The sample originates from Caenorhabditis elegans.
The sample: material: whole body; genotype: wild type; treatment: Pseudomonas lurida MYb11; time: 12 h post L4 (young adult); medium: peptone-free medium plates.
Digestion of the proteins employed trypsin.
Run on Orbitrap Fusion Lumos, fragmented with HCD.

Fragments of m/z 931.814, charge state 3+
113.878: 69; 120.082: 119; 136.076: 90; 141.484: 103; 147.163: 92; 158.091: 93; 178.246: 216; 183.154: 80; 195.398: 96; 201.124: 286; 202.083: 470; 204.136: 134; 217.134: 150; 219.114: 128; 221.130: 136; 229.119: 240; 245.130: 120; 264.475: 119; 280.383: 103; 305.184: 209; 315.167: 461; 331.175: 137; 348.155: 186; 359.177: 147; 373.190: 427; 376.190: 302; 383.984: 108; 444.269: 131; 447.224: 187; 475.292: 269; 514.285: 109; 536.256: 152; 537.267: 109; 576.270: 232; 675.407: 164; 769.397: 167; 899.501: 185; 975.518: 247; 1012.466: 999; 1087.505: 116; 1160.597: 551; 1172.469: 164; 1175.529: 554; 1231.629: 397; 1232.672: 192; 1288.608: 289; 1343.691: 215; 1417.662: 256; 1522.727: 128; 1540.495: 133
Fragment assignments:
204.136 y2
305.184 y3
475.292 y5
675.407 y7
975.518 y10
1160.597 y12
1231.629 y13
202.083 b2
315.167 b3
899.501 b9
201.124 y4-NH3²⁺
769.397 b8-NH3
359.177 int IGMG
373.190 int PFQ
536.256 int PFQY
120.082 F immonium
136.076 Y immonium
Best match: SNLIGMGIIPFQYQAGQNADSLGLTGK
P(correct): 90%
Not ruled out: none found
Elemental formula: C123H197N33O39S
Backbone bonds with an ion: 10 of 26
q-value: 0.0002
Protein's organism: Caenorhabditis elegans
Observed mass: 2792.420 Da
Order not fixed by the main ion series: S1-N2, I4-I9, P10-Q14, G16-Q17, N18-D20, S21-L22, G23-L24, G26-K27